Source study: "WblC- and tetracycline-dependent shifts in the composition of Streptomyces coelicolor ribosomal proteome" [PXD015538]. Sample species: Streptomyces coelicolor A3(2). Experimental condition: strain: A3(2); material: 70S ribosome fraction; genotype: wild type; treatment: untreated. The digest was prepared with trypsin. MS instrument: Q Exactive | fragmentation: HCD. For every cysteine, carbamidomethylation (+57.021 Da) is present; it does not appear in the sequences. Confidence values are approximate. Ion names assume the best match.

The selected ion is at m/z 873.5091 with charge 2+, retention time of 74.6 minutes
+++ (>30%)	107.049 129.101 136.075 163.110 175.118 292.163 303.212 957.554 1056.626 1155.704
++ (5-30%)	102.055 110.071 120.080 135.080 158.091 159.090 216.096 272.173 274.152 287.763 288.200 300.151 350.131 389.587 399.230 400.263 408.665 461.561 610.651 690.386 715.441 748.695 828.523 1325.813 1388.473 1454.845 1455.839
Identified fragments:
y1	175.118
y9	1056.626
y8	957.554
imm(Y)	136.075
y2	303.212
y10	1155.704
b2	292.163
y12	1325.813
y7	828.523
y13 iso1	1455.839
y13	1454.845
y6	715.441
internal YEG	350.131
y1-NH3	158.091
b2-H2O	274.152
internal EGL	300.151
imm(E)	102.055
Sequence: KYEGLVVEIGLLEKR
Confidence: 99%
Competing matches: nothing close
Modified residues: none
Precursor mass error: -2.9 ppm
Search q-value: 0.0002
Observed mass: 1745.004 Da
Residues whose order the peaks leave open: K1-Y2, G4-L5, G10-E13